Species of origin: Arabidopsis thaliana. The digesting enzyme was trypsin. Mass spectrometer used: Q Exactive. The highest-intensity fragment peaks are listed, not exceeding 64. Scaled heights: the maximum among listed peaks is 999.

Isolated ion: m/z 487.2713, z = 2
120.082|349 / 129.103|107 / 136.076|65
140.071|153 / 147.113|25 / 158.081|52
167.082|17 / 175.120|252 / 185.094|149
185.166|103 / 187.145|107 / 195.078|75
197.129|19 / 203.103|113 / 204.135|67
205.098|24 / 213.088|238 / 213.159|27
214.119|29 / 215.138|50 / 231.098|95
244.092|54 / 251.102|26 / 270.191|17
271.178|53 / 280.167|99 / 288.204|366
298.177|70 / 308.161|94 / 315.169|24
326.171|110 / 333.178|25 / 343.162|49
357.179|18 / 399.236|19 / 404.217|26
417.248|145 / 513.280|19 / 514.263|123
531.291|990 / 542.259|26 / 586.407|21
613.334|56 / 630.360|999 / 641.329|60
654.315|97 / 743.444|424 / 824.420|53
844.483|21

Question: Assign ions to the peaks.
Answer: 175.120 = y1 +R | 288.204 = y2 +L | 417.248 = y3 +E | 531.291 = y4 +N | 630.360 = y5 +V | 743.444 = y6 +I | 231.098 = b2 +ET | 270.191 = y2-H2O | 271.178 = y2-NH3 | 399.236 = y3-H2O | 513.280 = y4-H2O | 514.263 = y4-NH3 | 613.334 = y5-NH3 | 213.088 = b2-H2O | 326.171 = b3-H2O | 203.103 = a2 | 185.166 = IV-CO internal | 187.145 = TI-CO internal | 197.129 = TI-H2O internal | 213.159 = IV internal | 214.119 = VN internal | 215.138 = TI internal | 244.092 = NE internal | 343.162 = VNE internal | 357.179 = NEL internal

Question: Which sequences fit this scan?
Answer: ETIVNELR
Estimated confidence: confident